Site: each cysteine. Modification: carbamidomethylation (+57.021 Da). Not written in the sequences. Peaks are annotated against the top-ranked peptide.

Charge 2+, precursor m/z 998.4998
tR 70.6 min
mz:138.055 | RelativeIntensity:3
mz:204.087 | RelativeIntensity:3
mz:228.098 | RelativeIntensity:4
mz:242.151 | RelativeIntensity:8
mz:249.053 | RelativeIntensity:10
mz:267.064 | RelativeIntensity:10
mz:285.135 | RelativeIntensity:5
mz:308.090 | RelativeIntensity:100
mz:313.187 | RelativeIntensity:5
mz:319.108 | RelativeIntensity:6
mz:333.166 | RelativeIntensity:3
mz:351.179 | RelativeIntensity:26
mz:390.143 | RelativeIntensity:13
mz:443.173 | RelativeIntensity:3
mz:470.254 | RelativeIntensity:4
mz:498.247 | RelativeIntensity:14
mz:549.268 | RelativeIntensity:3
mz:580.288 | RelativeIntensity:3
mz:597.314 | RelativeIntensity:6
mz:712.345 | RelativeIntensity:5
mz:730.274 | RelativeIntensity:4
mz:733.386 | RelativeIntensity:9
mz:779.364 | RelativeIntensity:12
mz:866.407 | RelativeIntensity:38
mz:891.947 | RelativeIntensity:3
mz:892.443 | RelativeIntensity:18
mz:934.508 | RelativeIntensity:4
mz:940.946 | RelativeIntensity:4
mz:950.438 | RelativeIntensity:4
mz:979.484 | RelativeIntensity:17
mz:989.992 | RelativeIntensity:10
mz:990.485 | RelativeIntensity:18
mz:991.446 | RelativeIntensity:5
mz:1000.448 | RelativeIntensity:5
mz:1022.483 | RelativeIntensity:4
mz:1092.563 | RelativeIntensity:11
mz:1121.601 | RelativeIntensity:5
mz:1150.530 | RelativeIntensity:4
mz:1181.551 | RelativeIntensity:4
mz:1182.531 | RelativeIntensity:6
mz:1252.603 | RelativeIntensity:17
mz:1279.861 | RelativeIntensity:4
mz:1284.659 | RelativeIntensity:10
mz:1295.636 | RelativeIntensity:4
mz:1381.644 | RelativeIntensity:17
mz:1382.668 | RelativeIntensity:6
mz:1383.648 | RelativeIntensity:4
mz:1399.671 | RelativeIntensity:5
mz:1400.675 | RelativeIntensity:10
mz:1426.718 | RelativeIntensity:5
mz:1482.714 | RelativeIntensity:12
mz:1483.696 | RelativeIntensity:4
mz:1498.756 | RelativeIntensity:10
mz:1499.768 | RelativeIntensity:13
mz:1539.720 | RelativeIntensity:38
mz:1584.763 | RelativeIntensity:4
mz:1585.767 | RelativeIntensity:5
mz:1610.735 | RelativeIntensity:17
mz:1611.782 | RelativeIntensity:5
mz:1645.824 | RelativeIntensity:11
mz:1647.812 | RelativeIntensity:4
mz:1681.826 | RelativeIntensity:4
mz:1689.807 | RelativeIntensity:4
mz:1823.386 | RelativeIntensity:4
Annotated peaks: 733.386 y6 | 1121.601 y9 +FQL | 1284.659 y10 +Y | 1498.756 y12 +VD | 1645.824 y13 +F | 891.947 y14²⁺ +H | 351.179 b3 +VNH | 498.247 b4 +F | 597.314 b5 +V | 712.345 b6 +D | 1022.483 b8 +YF | 1150.530 b9 +Q | 1382.668 y11-NH3 | 333.166 b3-H2O | 580.288 b5-NH3 | 470.254 a4 | 989.992 precursor-NH3²⁺ | 1499.768 y12 isotope
Assignment: VNHFVDYFQLTNNKEK
Est. probability: 99%
PTMs: none
Molecular formula: C91H134N24O27
Calculated mass: 1994.9850 Da
Precursor error: +0.0 ppm
From protein: Hemelipoglycoprotein, putative (IscW_ISCW021709, B7Q406)
Measured neutral mass: 1994.985 Da
Residues the ladder does not order: V1-N2, T11-K16

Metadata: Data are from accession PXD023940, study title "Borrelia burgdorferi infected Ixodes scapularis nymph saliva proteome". The study identifies saliva proteins secreted by Ixodes scapularis nymph ticks, uninfected or infected with Borrelia burgdorferi, to find candidates linked to Lyme disease transmission. Saliva was collected non-invasively from unfed nymphs, from nymphs fed on rabbits every 12 h through 72 h, and from replete-fed nymphs. Each time point was analysed by LC-MS/MS in triplicate. The sample: organism: Ixodes scapularis; material: saliva. The proteins were cleaved with trypsin. Instrument: Q Exactive.